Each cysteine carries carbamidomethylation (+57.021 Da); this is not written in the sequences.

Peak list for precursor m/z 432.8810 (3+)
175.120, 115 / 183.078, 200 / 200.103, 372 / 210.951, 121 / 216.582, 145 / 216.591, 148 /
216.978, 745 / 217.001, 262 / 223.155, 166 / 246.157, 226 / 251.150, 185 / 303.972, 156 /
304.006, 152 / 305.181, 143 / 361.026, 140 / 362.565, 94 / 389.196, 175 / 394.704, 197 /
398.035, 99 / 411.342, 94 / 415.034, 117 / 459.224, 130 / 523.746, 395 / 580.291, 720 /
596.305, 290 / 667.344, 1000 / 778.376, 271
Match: HLEEERQEAR (0.99)
Precursor error: -0.5 ppm
Share of listed intensity explained: 31%
Bond coverage: 6 of 9
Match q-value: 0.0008
From protein: Trafficking protein particle complex subunit 9 (TRAPPC9, Q32PH0)
Residues: 956-965
Species: Bos taurus
Observed mass: 1295.621 Da
Residues whose order the peaks leave open: E5-E8
Peak labels:
175.120: y1
223.155: a2
246.157: y2
251.150: b2
394.704: y6++
459.224: y7++
523.746: y8++
580.291: y9++

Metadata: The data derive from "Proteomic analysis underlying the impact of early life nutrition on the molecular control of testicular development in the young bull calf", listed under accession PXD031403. Organism(s): Bos taurus. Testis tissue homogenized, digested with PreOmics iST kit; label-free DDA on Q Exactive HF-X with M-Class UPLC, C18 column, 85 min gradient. Recorded for this sample: material: testes parenchyma. Digestion of the proteins employed trypsin. Fragmented using HCD.